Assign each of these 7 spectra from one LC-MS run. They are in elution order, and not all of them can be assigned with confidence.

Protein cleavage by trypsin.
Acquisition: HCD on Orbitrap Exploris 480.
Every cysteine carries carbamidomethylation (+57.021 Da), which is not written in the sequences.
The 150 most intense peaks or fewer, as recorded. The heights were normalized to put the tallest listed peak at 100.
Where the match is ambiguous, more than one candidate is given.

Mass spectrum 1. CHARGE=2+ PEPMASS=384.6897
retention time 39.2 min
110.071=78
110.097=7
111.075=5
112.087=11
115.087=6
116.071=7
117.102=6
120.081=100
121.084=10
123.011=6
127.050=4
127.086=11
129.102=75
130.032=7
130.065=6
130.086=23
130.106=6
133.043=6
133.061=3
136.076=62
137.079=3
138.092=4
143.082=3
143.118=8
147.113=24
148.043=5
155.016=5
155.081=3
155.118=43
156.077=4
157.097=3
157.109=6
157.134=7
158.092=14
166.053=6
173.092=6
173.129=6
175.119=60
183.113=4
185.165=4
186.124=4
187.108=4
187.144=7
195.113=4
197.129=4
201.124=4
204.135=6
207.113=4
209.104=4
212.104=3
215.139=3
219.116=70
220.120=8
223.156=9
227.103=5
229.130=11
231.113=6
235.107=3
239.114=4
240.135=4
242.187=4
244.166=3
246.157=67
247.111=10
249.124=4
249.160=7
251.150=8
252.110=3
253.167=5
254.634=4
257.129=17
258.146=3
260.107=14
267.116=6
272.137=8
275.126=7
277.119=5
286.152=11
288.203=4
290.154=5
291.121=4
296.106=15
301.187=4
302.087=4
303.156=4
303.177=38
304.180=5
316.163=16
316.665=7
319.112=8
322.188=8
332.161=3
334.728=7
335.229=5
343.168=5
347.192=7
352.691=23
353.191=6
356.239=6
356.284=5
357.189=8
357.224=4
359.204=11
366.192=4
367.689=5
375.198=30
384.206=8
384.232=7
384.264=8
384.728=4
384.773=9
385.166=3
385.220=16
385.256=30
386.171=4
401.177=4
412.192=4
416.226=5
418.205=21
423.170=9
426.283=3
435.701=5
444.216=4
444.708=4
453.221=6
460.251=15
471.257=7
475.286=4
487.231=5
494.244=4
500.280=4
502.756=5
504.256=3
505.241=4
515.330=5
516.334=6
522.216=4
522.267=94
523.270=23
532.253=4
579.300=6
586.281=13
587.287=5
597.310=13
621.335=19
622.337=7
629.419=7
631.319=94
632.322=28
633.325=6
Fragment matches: nothing assigned
Candidate sequences: no confident match

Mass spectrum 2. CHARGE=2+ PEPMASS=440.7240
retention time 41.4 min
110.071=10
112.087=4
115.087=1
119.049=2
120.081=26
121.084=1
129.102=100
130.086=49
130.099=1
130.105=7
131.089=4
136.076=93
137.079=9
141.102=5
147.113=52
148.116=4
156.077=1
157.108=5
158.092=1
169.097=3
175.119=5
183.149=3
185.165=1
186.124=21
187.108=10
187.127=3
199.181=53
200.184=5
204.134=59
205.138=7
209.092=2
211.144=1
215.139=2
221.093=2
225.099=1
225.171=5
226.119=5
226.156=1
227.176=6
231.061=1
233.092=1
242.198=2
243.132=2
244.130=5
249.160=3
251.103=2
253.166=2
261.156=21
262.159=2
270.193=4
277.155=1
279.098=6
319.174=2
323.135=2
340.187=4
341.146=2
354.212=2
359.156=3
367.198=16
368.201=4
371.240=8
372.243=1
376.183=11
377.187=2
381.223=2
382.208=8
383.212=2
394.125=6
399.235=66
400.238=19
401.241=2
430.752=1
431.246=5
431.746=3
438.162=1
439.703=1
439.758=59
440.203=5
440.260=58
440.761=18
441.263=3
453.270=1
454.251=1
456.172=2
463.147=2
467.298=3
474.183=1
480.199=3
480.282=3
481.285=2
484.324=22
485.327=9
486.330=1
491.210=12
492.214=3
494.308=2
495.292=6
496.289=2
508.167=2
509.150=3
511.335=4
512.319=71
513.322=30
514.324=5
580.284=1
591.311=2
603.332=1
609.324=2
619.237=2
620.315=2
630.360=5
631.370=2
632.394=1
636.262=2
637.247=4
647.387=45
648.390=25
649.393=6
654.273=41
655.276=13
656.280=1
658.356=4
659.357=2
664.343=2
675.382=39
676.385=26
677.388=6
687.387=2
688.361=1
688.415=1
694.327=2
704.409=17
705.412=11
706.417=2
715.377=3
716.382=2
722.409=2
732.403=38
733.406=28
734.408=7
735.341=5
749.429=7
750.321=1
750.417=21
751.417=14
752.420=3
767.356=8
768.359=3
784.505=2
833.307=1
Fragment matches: y1 at 147.113, y2 at 261.156, y3 at 376.183, y4 at 491.210, y5 at 654.273, y6 at 767.356, b2 at 227.176, y1-H2O at 129.102, y1-NH3 at 130.086, y2-NH3 at 244.130, y3-NH3 at 359.156, y4-NH3 at 474.183, y5-H2O at 636.262, y5-NH3 at 637.247, a2 at 199.181, int(YDD) at 394.125, int(YDDN) at 508.167, immonium Y at 136.076, y1-H2O 13C at 130.105, y1-NH3 13C at 131.089, immonium Y 13C at 137.079, y1 13C at 148.116, a2 13C at 200.184, y2 13C at 262.159, y3 13C at 377.187, y4 13C at 492.214, y5 13C at 655.276, y5 13C2 at 656.280, y6 13C at 768.359
Candidate sequences:
1. LIYDDNK [firm, 98%]
Elemental formula: C39H61N9O14 | Explained intensity: 34% | Cleavages seen: 6 of 6
Apparently also in the isolation window: RIEIYGK (2+), giving y2 at 204.134, b2 at 270.193, y3 at 367.198, b3 at 399.235, y4 at 480.282, b4 at 512.319, y5 at 609.324, b5 at 675.382, y6 at 722.409, b6 at 732.403

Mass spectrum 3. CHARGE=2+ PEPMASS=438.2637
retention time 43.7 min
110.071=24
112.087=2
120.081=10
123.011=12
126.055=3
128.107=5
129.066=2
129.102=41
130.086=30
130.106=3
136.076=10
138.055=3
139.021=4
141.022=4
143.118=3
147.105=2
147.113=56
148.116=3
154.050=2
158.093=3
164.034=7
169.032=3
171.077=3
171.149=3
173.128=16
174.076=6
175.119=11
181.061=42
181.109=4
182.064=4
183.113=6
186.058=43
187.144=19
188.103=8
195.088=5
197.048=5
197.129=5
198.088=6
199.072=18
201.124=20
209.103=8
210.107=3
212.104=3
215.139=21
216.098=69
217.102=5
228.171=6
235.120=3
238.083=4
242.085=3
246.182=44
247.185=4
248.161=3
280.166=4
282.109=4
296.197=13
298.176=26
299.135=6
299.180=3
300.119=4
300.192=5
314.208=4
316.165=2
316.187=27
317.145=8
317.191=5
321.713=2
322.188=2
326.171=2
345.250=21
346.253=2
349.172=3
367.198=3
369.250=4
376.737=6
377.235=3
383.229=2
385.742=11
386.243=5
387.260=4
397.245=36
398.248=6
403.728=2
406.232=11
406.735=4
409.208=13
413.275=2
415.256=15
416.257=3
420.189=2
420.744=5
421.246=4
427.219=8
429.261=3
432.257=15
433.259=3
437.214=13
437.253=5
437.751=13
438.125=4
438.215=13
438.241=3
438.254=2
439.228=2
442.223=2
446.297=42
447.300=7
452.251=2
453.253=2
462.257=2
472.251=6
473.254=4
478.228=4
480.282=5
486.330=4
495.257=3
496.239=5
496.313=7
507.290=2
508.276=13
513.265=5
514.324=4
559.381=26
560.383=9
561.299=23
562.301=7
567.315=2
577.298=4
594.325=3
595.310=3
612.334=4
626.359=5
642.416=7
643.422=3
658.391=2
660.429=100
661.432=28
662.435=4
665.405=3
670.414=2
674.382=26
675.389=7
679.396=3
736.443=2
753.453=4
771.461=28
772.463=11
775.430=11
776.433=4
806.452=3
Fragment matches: y1 at 147.113, y2 at 246.182, y3 at 345.250, y4 at 446.297, y5 at 559.381, y6 at 660.429, b2 at 216.098, b3 at 317.145, y1-H2O at 129.102, y1-NH3 at 130.086, y2-H2O at 228.171, y4-NH3^2 at 215.139, y6-H2O at 642.416, y6-H2O^2 at 321.713, y7-NH3 at 771.461, y7-H2O^2 at 385.742, b2-H2O at 198.088, b2-NH3 at 199.072, b3-H2O at 299.135, b3-NH3 at 300.119, b5-H2O at 513.265, b6-H2O at 612.334, a2 at 188.103, prec-H2O^2 at 429.261, int(TV-CO) at 173.128, int(TV-H2O) at 183.113, int(TV) at 201.124, int(LTV-H2O) at 296.197, int(TLT-H2O) at 298.176, int(TVV) at 300.192, int(LTV) at 314.208, int(TLT) at 316.187, int(LTVV) at 413.275, int(TLTV) at 415.256, y1-H2O 13C at 130.106, y1 13C at 148.116, b2 13C at 217.102, y2 13C at 247.185, int(TLT-H2O) 13C at 299.180, int(TLT) 13C at 317.191, y3 13C at 346.253, y7-H2O^2 13C at 386.243, int(TLTV) 13C at 416.257, y4 13C at 447.300, y5 13C at 560.383, y6-H2O 13C at 643.422, y6 13C at 661.432, y6 13C2 at 662.435, y7-NH3 13C at 772.463
Candidate sequences:
1. SQTLTVVK [good, 95%]
Elemental formula: C38H70N10O13 | Explained intensity: 54% | Cleavages seen: 6 of 7

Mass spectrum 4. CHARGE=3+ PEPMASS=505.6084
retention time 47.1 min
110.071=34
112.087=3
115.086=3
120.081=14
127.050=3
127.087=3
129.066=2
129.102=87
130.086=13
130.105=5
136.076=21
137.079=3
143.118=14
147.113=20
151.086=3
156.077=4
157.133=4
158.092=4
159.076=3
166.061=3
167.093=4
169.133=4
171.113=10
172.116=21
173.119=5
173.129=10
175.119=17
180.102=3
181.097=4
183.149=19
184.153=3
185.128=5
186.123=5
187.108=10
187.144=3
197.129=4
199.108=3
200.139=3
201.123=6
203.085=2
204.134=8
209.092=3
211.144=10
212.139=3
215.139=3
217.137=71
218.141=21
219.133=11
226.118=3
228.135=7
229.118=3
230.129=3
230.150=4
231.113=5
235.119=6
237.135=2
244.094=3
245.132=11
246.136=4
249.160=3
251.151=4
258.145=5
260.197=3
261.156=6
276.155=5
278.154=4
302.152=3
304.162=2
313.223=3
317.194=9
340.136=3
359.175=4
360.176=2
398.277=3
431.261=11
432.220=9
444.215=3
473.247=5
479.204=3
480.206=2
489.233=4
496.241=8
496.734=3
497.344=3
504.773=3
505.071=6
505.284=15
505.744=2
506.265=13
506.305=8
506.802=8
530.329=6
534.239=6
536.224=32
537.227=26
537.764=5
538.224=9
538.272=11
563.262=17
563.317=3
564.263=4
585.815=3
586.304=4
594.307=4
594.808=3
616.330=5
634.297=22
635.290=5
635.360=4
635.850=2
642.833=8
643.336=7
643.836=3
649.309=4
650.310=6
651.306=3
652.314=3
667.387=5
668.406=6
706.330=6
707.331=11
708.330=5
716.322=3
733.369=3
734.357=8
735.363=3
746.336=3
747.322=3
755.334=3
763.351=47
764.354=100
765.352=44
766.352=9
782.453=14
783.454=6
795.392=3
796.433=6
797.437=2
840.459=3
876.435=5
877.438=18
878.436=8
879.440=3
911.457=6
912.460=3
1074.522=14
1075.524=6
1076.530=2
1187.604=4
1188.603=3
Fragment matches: nothing assigned
Candidate sequences: no peptide assigned
Seems to contain ions of: KTPLYDEHVGLGGK (3+), giving y1 at 147.113, y2 at 204.134, b2 at 230.150, y3 at 261.156, y5 at 431.261, y6 at 530.329, y7 at 667.387, y8 at 796.433, y9 at 911.457, y10 at 1074.522, y11 at 1187.604

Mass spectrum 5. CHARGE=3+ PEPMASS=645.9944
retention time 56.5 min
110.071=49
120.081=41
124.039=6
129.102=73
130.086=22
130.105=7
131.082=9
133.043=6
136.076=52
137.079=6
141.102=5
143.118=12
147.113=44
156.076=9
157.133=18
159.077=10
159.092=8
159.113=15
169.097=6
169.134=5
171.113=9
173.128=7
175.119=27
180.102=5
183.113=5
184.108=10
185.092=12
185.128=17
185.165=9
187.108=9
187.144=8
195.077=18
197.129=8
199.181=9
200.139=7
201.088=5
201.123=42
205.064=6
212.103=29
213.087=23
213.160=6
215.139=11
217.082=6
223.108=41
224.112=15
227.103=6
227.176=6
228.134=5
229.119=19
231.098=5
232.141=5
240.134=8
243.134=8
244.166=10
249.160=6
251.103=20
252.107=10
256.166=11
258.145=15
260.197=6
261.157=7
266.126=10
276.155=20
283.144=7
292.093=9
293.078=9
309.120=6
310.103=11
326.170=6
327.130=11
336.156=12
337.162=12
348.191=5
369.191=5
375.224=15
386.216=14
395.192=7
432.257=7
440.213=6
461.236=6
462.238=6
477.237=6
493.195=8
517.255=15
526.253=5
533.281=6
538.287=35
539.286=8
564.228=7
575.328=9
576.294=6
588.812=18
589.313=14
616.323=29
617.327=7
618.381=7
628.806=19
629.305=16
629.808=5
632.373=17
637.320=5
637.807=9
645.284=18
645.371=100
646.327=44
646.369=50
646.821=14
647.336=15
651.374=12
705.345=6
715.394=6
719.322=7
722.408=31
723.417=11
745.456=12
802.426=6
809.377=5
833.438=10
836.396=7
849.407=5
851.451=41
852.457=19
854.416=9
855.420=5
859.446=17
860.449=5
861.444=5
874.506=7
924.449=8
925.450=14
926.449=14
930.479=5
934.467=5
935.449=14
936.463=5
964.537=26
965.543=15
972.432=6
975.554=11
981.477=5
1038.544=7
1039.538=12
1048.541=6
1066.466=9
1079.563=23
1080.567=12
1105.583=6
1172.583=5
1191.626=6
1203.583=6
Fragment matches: y1 at 175.119, y3 at 386.216, y4 at 517.255, y5 at 616.323, y6 at 715.394, y7 at 802.426, y8 at 859.446, y9 at 930.479, y11 at 1172.583, b2 at 229.119, y3-NH3 at 369.191, b12-H2O at 1203.583, a2 at 201.123, immonium H at 110.071, y5 13C at 617.327, y8 13C at 860.449
Candidate sequences:
1. DILGEHVNQAGSVVMPNR [good, 90%]
Elemental formula: C81H134N26O27S | Explained intensity: 13% | Cleavages seen: 10 of 17

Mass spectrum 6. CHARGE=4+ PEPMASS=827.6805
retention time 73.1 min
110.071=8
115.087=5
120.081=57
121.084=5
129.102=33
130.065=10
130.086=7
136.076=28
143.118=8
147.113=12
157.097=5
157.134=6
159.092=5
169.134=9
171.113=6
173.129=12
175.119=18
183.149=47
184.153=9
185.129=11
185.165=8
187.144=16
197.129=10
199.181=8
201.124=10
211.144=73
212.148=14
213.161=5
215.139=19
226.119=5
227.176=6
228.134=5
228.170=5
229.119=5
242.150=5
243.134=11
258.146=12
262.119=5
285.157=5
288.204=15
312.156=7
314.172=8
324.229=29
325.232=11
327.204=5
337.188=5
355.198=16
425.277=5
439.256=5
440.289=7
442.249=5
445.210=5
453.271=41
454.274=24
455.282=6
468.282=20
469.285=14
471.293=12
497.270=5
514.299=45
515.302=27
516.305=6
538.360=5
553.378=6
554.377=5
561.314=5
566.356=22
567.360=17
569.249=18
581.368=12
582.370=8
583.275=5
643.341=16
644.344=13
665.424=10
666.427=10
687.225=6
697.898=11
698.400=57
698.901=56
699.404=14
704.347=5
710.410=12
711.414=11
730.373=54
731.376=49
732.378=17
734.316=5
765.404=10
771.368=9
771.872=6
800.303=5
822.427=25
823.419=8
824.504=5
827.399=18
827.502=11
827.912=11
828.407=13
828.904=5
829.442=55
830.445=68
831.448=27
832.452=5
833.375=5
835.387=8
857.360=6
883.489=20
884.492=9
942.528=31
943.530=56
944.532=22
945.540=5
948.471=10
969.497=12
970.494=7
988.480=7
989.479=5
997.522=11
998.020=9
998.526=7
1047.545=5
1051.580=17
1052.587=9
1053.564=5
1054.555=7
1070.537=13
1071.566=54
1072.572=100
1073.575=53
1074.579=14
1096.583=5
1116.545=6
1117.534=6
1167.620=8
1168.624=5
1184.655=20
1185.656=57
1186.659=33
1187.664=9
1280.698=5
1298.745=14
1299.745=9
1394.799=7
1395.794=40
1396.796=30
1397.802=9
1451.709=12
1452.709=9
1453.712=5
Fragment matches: y1 at 175.119, y4 at 561.314, y6 at 765.404, y7 at 822.427, y8 at 969.497, y9 at 1070.537, b10 at 1096.583, b11 at 1167.620, b12 at 1280.698, b19^2 at 997.522, prec-NH3^4 at 823.419, immonium F at 120.081, immonium W at 159.092, immonium F 13C at 121.084, y8 13C at 970.494, b19^2 13C at 998.020, b19^2 13C2 at 998.526, b11 13C at 1168.624
Candidate sequences:
1. ARPQNVSLTEAIGQIKDGDMLTFGGFTVWR [good, 90%]
Elemental formula: C147H231N41O44S | Explained intensity: 9% | Cleavages seen: 10 of 29

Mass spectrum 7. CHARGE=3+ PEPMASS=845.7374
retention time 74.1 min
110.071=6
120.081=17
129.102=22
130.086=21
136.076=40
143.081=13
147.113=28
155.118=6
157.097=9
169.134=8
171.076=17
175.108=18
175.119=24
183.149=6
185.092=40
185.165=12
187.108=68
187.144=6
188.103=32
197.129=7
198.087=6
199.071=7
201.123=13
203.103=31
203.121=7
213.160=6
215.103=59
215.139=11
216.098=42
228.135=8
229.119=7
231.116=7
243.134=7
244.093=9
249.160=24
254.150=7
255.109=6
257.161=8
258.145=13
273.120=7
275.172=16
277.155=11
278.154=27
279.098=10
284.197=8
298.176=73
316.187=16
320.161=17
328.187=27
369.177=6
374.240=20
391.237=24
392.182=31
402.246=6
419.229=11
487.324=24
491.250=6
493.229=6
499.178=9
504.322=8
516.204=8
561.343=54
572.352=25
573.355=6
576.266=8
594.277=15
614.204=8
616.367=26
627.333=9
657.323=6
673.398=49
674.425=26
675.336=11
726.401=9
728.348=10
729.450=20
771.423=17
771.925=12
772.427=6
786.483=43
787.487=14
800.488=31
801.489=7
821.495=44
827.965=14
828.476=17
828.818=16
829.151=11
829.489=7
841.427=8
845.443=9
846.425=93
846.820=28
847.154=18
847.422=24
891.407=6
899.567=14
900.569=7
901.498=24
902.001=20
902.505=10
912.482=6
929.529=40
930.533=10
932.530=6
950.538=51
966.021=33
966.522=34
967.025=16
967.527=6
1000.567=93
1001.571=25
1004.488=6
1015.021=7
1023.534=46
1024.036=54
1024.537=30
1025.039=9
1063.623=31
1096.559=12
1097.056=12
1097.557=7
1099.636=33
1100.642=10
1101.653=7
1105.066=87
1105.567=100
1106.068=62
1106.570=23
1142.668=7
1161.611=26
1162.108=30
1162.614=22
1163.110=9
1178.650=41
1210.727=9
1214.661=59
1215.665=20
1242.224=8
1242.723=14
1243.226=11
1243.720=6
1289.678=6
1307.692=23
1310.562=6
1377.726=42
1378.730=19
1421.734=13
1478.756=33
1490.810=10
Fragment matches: nothing assigned
Candidate sequences: unidentified